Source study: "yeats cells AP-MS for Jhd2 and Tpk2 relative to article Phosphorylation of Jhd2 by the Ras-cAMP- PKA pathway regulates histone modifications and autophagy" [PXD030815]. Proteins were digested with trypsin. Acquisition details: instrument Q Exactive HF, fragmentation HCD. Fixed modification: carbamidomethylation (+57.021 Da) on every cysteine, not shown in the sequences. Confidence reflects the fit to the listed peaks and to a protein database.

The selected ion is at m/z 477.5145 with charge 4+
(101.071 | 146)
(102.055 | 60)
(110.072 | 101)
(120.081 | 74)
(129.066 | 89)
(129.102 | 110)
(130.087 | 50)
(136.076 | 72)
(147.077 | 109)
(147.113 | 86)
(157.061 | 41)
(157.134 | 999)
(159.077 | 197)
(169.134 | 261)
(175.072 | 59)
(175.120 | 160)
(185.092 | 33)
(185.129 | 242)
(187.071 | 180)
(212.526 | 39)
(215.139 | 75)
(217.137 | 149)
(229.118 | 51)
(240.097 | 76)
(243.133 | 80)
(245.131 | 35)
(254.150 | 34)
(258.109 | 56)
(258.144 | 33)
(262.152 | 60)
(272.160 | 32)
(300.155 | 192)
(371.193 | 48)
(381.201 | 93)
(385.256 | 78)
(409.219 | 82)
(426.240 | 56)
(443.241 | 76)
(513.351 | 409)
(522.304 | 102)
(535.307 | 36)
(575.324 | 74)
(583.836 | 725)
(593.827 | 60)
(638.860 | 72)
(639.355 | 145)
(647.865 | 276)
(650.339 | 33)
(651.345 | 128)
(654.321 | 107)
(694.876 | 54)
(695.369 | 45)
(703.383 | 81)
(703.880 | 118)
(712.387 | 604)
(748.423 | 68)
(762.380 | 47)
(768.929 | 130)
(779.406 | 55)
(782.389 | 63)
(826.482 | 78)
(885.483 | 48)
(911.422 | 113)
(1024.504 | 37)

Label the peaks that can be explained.
101.07 = Q immonium | 102.06 = E immonium | 157.13 = a2+ | 159.08 = internal DA-CO | 175.12 = y1+ | 185.09 = internal PS | 185.13 = b2+ | 187.07 = internal DA | 215.14 = internal IE-CO | 229.12 = internal ID | 240.10 = internal EQ-H2O | 243.13 = internal IE | 258.11 = internal EQ | 272.16 = a3+ | 300.16 = b3+ | 371.19 = b4+ | 385.26 = y3+ | 513.35 = y4+ | 535.31 = y9++ | 575.32 = y10-NH3++ | 583.84 = y10++ | 638.86 = y11-H2O++ | 639.36 = y11-NH3++ | 647.87 = y11++ | 654.32 = internal PSRPTD | 703.38 = y12-H2O++ | 703.88 = y12-NH3++ | 712.39 = y12++ | 768.93 = y13++ | 826.48 = y7+

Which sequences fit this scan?
AIDAIEQPSRPTDKPLR 99%

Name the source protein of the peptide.
Elongation factor 1-alpha (TEF1, P02994), residues 229 to 245.

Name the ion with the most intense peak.
The signal at m/z 157.134 corresponds to a2+, namely the first 2 residues (AI), charge 1+, minus CO.

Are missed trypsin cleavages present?
It has none.